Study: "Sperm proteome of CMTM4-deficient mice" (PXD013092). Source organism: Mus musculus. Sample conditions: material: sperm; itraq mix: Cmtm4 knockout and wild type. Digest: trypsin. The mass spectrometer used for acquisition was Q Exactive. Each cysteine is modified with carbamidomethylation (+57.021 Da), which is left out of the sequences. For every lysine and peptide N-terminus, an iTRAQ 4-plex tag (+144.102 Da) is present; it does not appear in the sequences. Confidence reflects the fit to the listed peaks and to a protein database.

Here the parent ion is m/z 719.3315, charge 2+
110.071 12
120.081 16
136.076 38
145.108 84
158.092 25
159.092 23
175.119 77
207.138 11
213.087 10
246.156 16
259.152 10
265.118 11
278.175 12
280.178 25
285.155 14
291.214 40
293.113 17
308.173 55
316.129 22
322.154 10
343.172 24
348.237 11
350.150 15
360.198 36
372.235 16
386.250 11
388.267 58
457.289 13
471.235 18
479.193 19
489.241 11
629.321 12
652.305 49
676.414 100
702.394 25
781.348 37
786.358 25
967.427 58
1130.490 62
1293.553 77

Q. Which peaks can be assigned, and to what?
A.
  175.119 y1 +R
  246.156 y2 +A
  360.198 y3 +N
  489.241 y4 +E
  652.305 y5 +Y
  781.348 y6 +E
  967.427 y7 +W
  1130.490 y8 +Y
  308.173 b1 +Y
  471.235 b2 +Y
  786.358 b4 +WE
  158.092 y1-NH3
  343.172 y3-NH3
  280.178 a1
  629.321 a3
  265.118 int(EY-CO)
  293.113 int(EY)
  316.129 int(WE)
  322.154 int(YW-CO)
  350.150 int(YW)
  479.193 int(YWE)
  136.076 imm Y
  159.092 imm W
  145.108 cleaved tag

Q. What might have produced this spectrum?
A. {"YYWEYENAR": 0.99}